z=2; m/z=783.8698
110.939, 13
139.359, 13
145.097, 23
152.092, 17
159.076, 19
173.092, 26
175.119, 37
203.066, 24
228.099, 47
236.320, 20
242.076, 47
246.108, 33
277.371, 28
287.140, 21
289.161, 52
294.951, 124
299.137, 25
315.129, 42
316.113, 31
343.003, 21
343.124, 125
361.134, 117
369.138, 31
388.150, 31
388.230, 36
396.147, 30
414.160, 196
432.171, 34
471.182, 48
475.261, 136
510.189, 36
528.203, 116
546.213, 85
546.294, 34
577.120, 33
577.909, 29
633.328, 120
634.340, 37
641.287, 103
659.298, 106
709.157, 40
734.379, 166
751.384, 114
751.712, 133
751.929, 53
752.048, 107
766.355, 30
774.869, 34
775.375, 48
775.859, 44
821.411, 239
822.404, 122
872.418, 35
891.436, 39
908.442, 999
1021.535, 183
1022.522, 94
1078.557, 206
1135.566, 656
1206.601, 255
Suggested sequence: DSGTAGGISSTSASVNR
Posterior probability: 0.99
Close rivals: none
Mods: none | Molecular formula: C60H103N21O28 | Error: -2.0 ppm | Explained intensity: 76% | Cleavages seen: 14 of 16 | Protein match: E3 ubiquitin-protein ligase UBR4 (UBR4, Q5T4S7) | Measured neutral mass: 1565.725 Da
Matched peaks:
145.097  internal TA-CO
159.076  internal GT
173.092  internal TA
175.119  y1
203.066  b2
228.099  internal SGT-H2O
242.076  b3-H2O
246.108  internal SGT
289.161  y2
343.124  b4-H2O
361.134  b4
388.230  y3
414.160  b5-H2O
432.171  b5
471.182  b6-H2O
475.261  y4
528.203  b7-H2O
546.213  b7
546.294  y5
633.328  y6
641.287  b8-H2O
659.298  b8
734.379  y7
774.869  precursor-H2O++
775.375  precursor-H2O++ isotope
821.411  y8
908.442  y9
1021.535  y10
1078.557  y11
1135.566  y12
1206.601  y13

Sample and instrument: The sample was sourced from Homo sapiens. Fragmentation: HCD.